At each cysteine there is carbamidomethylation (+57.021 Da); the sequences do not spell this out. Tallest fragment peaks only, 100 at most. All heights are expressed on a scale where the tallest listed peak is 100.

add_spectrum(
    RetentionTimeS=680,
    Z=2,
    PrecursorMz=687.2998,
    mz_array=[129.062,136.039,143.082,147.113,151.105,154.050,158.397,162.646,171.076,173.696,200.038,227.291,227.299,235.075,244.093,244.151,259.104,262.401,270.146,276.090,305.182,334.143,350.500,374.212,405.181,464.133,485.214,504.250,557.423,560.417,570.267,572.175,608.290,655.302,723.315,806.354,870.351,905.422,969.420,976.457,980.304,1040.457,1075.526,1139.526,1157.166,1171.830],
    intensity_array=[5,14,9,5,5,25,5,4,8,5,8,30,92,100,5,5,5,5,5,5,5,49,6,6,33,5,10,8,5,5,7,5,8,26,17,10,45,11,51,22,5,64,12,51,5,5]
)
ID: SM(ox)VAVM(ox)DSDTTGK
P(correct): 99%
Close rivals: none
Mods: oxidation on M2 and oxidation on M6 | Molecular formula: C53H92N14O24S2 | Calculated monoisotopic mass: 1372.5850 Da | Mass error: +0.0 ppm | Intensity explained: 67% | Bonds covered: 8 of 12 | Protein's organism: Homo sapiens | Stretches of unproven order: S1-M2, S8-T10, T11-G12
Peak labels: 147.113: y1, 171.076: b2-CH4SO, 235.075: b2, 270.146: b3-CH4SO, 305.182: y3, 334.143: b3, 405.181: b4, 485.214: y9(2+), 504.250: b5, 570.267: y11(2+), 608.290: y6, 655.302: precursor-CH4SO(2+), 723.315: y7, 806.354: y8-CH4SO, 870.351: y8, 905.422: y9-CH4SO, 969.420: y9, 976.457: y10-CH4SO, 1040.457: y10, 1075.526: y11-CH4SO, 1139.526: y11

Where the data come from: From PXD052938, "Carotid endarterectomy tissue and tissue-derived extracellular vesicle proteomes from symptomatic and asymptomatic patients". In terms of species, the sample is from Homo sapiens. The proteins were cleaved with trypsin. MS2 spectra: HCD, acquired on Orbitrap Exploris 480.